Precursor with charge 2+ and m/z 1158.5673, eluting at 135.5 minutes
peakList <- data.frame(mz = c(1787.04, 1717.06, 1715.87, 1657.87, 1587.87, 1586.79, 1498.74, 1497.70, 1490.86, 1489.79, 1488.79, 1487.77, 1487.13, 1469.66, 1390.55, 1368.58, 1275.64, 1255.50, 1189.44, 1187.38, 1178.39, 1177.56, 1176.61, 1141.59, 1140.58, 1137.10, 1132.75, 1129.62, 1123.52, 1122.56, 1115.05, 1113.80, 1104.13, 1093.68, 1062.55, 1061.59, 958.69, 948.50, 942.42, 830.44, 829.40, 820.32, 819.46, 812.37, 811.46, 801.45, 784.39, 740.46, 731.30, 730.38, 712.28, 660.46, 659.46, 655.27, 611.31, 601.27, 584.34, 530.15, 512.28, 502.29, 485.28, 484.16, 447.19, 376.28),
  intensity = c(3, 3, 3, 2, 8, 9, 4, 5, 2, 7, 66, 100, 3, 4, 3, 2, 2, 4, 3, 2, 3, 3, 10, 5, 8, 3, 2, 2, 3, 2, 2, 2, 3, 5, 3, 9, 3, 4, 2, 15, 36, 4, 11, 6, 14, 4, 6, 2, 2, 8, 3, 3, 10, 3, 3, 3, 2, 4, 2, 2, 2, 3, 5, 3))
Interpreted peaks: 376.28 = y1 +K(tmt), 659.46 = y4 +PDA, 819.46 = y5 +C(cam), 948.50 = y6 +E, 1061.59 = y7 +L, 1176.61 = y8 +D, 1275.64 = y9 +V, 1487.77 = y11 +PD, 1586.79 = y12 +V, 1715.87 = y13 +E, 1787.04 = y14 +A, 958.69 = y15²⁺ +E, 530.15 = b5, 601.27 = b6 +A, 730.38 = b7 +E, 829.40 = b8 +V, 1140.58 = b11 +PDV, 1255.50 = b12 +D, 1368.58 = b13 +L, 1497.70 = b14 +E, 1657.87 = b15 +C(cam), 512.28 = b5-H2O, 584.34 = b6-NH3, 712.28 = b7-H2O, 811.46 = b8-H2O, 1122.56 = b11-H2O, 502.29 = a5, 660.46 = y4 13C, 731.30 = b7 13C, 820.32 = y5 13C, 830.44 = b8 13C, 1062.55 = y7 13C, 1141.59 = b11 13C, 1177.56 = y8 13C, 1488.79 = y11 13C, 1498.74 = b14 13C, 1587.87 = y12 13C, 1717.06 = y13 13C
Call: GPFVEAEVPDVDLEC(cam)PDAK(tmt) (0.99)
Mods: carbamidomethylation on C15 and a TMT 6/10/11-plex tag on K19
Calculated mass: 2315.1194 Da
Bonds covered: 12 of 18
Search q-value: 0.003
Protein: Neuroblast differentiation-associated protein AHNAK (AHNAK, Q09666)
Organism: Homo sapiens
Order taken from the database: G1-V4, P9-D10, P16-A18

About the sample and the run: The sample originates from Homo sapiens. Proteins were cut into peptides with trypsin. Fragmentation by CID; spectra measured on Orbitrap Fusion. Fragment tolerance: 0.5 m/z.